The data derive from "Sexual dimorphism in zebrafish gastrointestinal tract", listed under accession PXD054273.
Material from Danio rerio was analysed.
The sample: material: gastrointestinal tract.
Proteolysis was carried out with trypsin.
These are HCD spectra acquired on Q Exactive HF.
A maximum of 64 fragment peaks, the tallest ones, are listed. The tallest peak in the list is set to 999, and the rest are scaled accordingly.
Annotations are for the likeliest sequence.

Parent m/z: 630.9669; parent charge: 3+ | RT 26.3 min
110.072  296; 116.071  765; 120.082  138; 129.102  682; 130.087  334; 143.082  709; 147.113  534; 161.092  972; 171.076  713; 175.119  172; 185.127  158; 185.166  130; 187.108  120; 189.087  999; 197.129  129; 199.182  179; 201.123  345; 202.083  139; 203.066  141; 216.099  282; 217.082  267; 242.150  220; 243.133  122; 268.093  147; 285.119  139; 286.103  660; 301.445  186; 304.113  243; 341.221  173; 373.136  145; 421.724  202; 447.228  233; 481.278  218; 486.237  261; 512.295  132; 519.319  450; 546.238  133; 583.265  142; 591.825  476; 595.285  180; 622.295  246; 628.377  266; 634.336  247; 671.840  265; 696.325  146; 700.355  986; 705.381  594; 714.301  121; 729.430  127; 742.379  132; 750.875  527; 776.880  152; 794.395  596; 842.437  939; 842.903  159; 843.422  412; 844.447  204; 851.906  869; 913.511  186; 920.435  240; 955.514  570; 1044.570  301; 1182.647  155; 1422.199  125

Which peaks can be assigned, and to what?
110.072 is H immonium | 129.102 is y1-H2O | 130.087 is y1-NH3 | 147.113 is y1 | 161.092 is a2 | 171.076 is b2-H2O | 189.087 is b2 | 201.123 is y4-NH3 2+ | 203.066 is int. DS | 217.082 is int. TD | 286.103 is b3-H2O | 304.113 is b3 | 341.221 is int. GGII | 373.136 is b4-H2O | 421.724 is y8 2+ | 519.319 is y5 | 591.825 is y12 2+ | 634.336 is y6 | 671.840 is y13 2+ | 700.355 is y14 2+ | 705.381 is y7 | 750.875 is y15 2+ | 794.395 is y16 2+ | 842.437 is y8 | 842.903 is y17-H2O 2+ | 851.906 is y17 2+ | 955.514 is y9 | 1182.647 is y12

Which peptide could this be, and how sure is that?
STDSTGC[Carbamidomethyl]GGIIHADTGTIK
Posterior probability: 99%
Runners-up: n/a